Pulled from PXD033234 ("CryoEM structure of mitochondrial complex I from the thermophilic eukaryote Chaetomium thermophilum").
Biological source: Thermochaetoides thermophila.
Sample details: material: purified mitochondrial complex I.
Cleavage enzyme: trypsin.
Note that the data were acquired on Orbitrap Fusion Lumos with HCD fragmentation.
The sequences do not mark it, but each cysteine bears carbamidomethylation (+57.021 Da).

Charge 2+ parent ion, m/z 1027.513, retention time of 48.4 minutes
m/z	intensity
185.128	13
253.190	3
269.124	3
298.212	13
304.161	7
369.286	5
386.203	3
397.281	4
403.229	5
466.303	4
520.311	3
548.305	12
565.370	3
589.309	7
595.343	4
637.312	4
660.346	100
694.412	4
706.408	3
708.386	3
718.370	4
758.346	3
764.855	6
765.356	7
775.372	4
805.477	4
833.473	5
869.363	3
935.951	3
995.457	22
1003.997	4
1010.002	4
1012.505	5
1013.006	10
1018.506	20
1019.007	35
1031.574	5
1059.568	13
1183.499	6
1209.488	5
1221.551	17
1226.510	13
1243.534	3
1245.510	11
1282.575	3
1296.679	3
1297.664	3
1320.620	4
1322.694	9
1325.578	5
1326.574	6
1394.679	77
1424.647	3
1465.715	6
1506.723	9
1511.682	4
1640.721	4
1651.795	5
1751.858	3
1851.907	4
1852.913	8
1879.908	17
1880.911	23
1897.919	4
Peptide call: LALVESVVPEGYDAWVER plus a sodium ion in place of a proton (+21.982 Da), site not determined - 0.90
Taxon: Chaetomium thermophilum
Interpreted peaks:
185.128	13	b(2)
253.190	3	?
269.124	3	?
298.212	13	b(3)
304.161	7	y(2)
369.286	5	a(4)
386.203	3	y(3)-NH3
397.281	4	b(4)
403.229	5	y(3)
466.303	4	?
520.311	3	a(5)
548.305	12	b(5)
565.370	3	?
589.309	7	y(4)
595.343	4	?
637.312	4	?
660.346	100	y(5)
694.412	4	?
706.408	3	?
708.386	3	?
718.370	4	?
758.346	3	y(6)-NH3
764.855	6	?
765.356	7	?
775.372	4	y(6)
805.477	4	a(8)
833.473	5	b(8)
869.363	3	?
935.951	3	?
995.457	22	y(8)
1003.997	4	?
1010.002	4	?
1012.505	5	?
1013.006	10	?
1018.506	20	p-H2O++
1019.007	35	p-NH3++
1031.574	5	a(10)
1059.568	13	b(10)
1183.499	6	?
1209.488	5	?
1221.551	17	y(10)
1226.510	13	?
1243.534	3	?
1245.510	11	?
1282.575	3	?
1296.679	3	?
1297.664	3	?
1320.620	4	y(11)
1322.694	9	?
1325.578	5	?
1326.574	6	?
1394.679	77	b(13)
1424.647	3	?
1465.715	6	b(14)
1506.723	9	y(13)
1511.682	4	?
1640.721	4	y(14)-NH3
1651.795	5	b(15)
1751.858	3	?
1851.907	4	a(17)
1852.913	8	a(17) isotope
1879.908	17	b(17)
1880.911	23	b(17) isotope
1897.919	4	?